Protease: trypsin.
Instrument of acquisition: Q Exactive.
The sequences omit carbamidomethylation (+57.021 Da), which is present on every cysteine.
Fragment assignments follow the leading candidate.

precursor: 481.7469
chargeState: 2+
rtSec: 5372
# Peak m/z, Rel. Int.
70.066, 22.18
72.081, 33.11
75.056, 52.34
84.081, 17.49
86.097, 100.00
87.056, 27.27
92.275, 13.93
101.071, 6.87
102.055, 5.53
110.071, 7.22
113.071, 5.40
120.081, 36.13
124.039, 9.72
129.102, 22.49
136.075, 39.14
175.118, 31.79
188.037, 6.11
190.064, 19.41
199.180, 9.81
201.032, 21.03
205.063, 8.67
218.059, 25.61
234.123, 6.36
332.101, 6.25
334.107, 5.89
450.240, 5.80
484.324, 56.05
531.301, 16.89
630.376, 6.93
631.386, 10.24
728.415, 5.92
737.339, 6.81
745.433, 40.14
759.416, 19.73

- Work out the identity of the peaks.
  70.066: imm P, 72.081: imm V, 86.097: imm L/I, 87.056: imm N, 120.081: imm F, 175.118: y1, 190.064: a2, 218.059: b2, 332.101: b3, 484.324: y4, 631.386: y5, 745.433: y6

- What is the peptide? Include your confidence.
  GCNFPIVR
Conf.: 0.99

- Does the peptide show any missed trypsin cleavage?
  No site was missed.

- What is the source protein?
  Heat shock protein belonging to the HSP70 family (HSP70_1, B8BQL0, Thalassiosira pseudonana), residues 462 to 469.